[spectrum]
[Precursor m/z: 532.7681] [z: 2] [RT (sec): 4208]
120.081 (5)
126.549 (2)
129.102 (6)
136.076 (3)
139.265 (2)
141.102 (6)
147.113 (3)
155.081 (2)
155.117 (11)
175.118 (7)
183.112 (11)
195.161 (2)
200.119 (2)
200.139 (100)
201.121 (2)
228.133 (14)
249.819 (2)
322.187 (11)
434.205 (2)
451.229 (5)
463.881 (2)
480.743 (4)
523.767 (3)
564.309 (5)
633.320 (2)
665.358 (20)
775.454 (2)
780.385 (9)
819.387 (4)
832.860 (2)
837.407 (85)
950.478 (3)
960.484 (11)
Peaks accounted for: y1 +R 175.118 | y2 +F 322.187 | y3 +E 451.229 | y4 +I 564.309 | y5 +T 665.358 | y6 +D 780.385 | y7 +G 837.407 | b2 +NI 228.133 | y3-NH3 434.205 | a2 200.139 | precursor-H2O++ 523.767 | Imm-F 120.081
Putative IDs:
* NIGDTIEFR, very high, 99%
PTMs: none
Theoretical neutral mass: 1063.5298 Da
Precursor error: -7.7 ppm
Share of listed intensity explained: 76%
Specificity: one end was not made by the enzyme

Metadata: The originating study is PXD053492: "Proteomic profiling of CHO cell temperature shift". Taxon: Cricetulus griseus. The sample: strain: CHO-K1 (monoclonal antibody producing); material: cells; medium: SFM-II; treatment: temperature shift to 31 °C. Peptides were produced with trypsin as the protease. The peptide ions were fragmented by HCD; the mass spectrometer was Orbitrap Eclipse.